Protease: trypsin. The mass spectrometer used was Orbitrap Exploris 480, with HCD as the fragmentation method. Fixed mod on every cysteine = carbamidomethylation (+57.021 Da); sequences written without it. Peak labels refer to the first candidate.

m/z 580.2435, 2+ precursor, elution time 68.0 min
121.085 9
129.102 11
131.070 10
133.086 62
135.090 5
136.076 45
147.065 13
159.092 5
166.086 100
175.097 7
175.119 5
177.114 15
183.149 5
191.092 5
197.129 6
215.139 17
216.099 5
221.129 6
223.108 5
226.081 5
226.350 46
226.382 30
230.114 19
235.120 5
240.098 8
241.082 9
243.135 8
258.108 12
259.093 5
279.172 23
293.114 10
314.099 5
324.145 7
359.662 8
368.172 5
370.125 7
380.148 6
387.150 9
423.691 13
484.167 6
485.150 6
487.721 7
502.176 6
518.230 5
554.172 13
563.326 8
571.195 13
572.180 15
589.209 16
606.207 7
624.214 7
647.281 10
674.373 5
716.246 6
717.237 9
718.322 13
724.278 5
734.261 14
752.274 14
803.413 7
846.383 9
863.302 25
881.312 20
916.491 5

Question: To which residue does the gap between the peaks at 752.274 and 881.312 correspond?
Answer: Subtraction gives 129.038, which matches the residue mass of glutamate (E) (129.043).

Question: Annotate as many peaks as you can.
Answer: 166.086 = y1, 279.172 = y2, 258.108 = b2, 387.150 = b3, 502.176 = b4, 589.209 = b5, 752.274 = b6, 881.312 = b7, 240.098 = b2-H2O, 241.082 = b2-NH3, 370.125 = b3-NH3, 484.167 = b4-H2O, 485.150 = b4-NH3, 571.195 = b5-H2O, 572.180 = b5-NH3, 734.261 = b6-H2O, 863.302 = b7-H2O, 230.114 = a2, 724.278 = a6, 215.139 = int EI-CO, 243.135 = int EI, 259.093 = int EE, 293.114 = int YE, 380.148 = int SYE, 136.076 = Imm-Y

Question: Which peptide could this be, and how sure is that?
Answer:
* QEEDSYEIF	very high, 99%